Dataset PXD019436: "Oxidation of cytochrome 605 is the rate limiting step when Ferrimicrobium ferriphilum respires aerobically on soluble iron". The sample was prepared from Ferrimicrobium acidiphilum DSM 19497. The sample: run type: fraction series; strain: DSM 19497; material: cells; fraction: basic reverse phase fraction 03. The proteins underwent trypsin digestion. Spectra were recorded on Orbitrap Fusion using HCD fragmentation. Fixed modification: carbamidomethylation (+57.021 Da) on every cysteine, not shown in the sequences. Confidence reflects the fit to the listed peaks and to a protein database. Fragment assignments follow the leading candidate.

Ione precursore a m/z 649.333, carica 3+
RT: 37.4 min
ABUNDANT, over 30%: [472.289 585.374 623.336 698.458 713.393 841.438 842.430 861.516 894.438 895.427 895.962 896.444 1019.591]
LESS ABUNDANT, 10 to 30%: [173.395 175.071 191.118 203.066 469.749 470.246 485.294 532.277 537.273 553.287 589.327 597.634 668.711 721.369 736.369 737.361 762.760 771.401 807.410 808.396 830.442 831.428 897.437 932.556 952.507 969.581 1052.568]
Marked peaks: 713.39 = b6, 842.43 = b7, 894.44 = y8, 191.12 = a2, 470.25 = b8^2, 736.37 = y6, 807.41 = y7, 830.44 = y8-CH4SO, 1052.57 = b9, 589.33 = y5
Sequence: AFPHIFQ[+0.9840]PLSAM[+15.9949]NSQIK - tentative / AFPHIFQPLSAM[+15.9949]N[+0.9840]SQIK - speculative / AFPHIFQPLSAM[+15.9949]NSQ[+0.9840]IK - speculative
Positional isomers that this scan does not fully resolve.
Measured neutral mass: 1944.977 Da